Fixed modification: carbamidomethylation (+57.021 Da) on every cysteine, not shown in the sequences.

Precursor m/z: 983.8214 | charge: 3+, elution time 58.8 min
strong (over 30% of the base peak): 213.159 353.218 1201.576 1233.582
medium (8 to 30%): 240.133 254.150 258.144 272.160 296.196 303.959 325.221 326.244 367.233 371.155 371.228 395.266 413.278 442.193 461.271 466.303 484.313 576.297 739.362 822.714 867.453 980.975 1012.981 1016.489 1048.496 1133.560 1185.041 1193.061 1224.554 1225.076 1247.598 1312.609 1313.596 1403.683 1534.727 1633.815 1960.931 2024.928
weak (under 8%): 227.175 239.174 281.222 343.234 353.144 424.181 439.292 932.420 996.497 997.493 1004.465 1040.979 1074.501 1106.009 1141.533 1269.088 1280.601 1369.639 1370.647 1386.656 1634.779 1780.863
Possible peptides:
  VIISAPSADAPM[Oxidation]FVMGVNHEKYDNSLK [0.99]
Modifications: oxidation on M12
Elemental formula: C130H205N33O41S2
Calculated mass: 2948.4412 Da
Matched intensity: 72%
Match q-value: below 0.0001
Neutral mass: 2948.442 Da
Residues whose order the peaks leave open: V1-I2, P11-M12, G16-V17, N24-K27
Interpreted peaks: b2 at 213.159, internal II at 227.175, internal EK-H2O at 240.133, internal ISA-H2O at 254.150, internal EK at 258.144, internal ISA at 272.160, b3 at 326.244, internal PSAD at 371.155, b4-H2O at 395.266, b4 at 413.278, internal PSADA at 442.193, y4 at 461.271, b5-H2O at 466.303, b5 at 484.313, y5 at 576.297, y6 at 739.362, y7 at 867.453, y17-CH4SO 2+ at 980.975, y8 at 996.497, y8 isotope at 997.493, y17-NH3 2+ at 1004.465, y17 2+ at 1012.981, y18 2+ at 1048.496, y19 2+ at 1106.009, y9 at 1133.560, y20 2+ at 1141.533, y21 2+ at 1185.041, y22-CH4SO 2+ at 1201.576, y22-H2O 2+ at 1224.554, y22 2+ at 1233.582, y10 at 1247.598, y23 2+ at 1269.088, y24-CH4SO 2+ at 1280.601, y24 2+ at 1312.609, y12-NH3 at 1386.656, y12 at 1403.683, y13 at 1534.727, y14 at 1633.815, y15 at 1780.863, y17 at 2024.928

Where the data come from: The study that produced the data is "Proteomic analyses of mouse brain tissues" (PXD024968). Species sampled: Mus musculus. Cleavage enzyme: trypsin. Recorded with HCD fragmentation (instrument: Q Exactive HF).